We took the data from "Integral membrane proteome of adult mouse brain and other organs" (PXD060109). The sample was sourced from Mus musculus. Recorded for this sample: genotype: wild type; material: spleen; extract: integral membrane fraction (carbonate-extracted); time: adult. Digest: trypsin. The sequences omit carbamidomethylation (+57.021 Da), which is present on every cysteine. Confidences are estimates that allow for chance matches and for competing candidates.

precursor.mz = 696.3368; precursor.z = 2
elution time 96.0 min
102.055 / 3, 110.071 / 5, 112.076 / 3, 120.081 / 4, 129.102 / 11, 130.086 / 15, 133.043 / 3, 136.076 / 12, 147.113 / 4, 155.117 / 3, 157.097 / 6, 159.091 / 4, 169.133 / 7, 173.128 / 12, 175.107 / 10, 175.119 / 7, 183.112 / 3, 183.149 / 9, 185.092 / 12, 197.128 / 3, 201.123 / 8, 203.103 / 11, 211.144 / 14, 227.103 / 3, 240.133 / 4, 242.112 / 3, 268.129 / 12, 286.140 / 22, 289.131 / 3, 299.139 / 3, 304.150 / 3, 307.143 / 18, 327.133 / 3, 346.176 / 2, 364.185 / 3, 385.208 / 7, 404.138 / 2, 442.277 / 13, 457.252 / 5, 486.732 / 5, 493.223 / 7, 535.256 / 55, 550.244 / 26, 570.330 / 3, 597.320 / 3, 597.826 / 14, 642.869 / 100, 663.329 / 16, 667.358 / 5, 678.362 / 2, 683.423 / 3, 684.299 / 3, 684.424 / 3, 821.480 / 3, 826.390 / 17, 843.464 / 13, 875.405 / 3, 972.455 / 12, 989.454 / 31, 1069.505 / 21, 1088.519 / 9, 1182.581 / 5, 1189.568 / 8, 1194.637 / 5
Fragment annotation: 129.102 [y1-H2O] | 130.086 [y1-NH3] | 133.043 [immonium C(cam)] | 136.076 [immonium Y] | 147.113 [y1] | 159.091 [immonium W] | 175.107 [a2] | 185.092 [b2-H2O] | 203.103 [b2] | 286.140 [b3-H2O] | 289.131 [y2-H2O] | 304.150 [b3] | 307.143 [y2] | 346.176 [int. TVY-H2O] | 364.185 [int. TVY] | 385.208 [b4-H2O] | 404.138 [int. GWC] | 493.223 [y3] | 550.244 [y4] | 663.329 [y5] | 826.390 [y6] | 989.454 [y7] | 1088.519 [y8] | 1189.568 [y9]
Proposed peptides: {"TTTVYYIGWCK": 0.99}
Calculated monoisotopic mass: 1390.6591 Da
Precursor mass error: -0.1 ppm
Matched intensity: 40%
Organism: Mus musculus
Neutral mass: 1390.659 Da
Residues whose order the peaks leave open: none
Probable co-eluting peptide: IPLPPSWTDNPR (2+, m/z 696.87): 175.119 [y1] | 211.144 [b2] | 875.405 [y7] | 972.455 [y8] | 1069.505 [y9] | 1182.581 [y10]